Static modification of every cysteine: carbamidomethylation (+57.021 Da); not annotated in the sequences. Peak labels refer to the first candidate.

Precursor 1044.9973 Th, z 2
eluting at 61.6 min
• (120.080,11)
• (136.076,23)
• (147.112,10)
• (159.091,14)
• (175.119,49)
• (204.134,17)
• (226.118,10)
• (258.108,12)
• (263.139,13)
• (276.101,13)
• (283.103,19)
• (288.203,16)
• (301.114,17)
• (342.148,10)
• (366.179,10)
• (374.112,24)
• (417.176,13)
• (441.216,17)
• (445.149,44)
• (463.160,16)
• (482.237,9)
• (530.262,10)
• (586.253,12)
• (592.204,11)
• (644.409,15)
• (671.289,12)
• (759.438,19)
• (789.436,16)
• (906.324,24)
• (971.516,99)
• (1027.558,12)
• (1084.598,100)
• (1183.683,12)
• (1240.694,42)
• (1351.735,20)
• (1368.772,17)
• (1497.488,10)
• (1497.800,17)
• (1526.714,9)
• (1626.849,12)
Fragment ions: [(175.119, "y1 +R"), (288.203, "y2 +I"), (644.409, "y6"), (759.438, "y7 +D"), (971.516, "y9 +PD"), (1084.598, "y10 +L"), (1183.683, "y11 +V"), (1240.694, "y12 +G"), (1497.800, "y14 +EQ"), (1626.849, "y15 +E"), (463.160, "b4"), (592.204, "b5 +E"), (906.324, "b8 +EQG"), (1351.735, "y13-NH3"), (374.112, "b3-H2O"), (445.149, "b4-H2O"), (258.108, "internal-EQ")]
Peptide matches:
1) [Carbamyl]-SCTAEEQGVLPDDLSGVIR [0.99]
PTMs: carbamylation on the N-terminus | Error: +0.3 ppm | Matched intensity: 64% | Cleavages seen: 10 of 18 | Protein: Guanine nucleotide-binding protein G(i) subunit alpha-2 (GNAI2, P04899) | Protein positions: 111-129 | Organism: Homo sapiens | Order not shown by the fragments: S1-A4, E6-Q7, P11-D12, L14-V17

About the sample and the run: This sample is of Homo sapiens origin. Conditions of this sample: clinical group: histologically normal; time: adult; material: monocytes; extract: basic reversed-phase peptide fractionation; method: basic reversed-phase fractionation, LTQ Orbitrap Elite; fraction: 16. The data were collected using HCD fragmentation.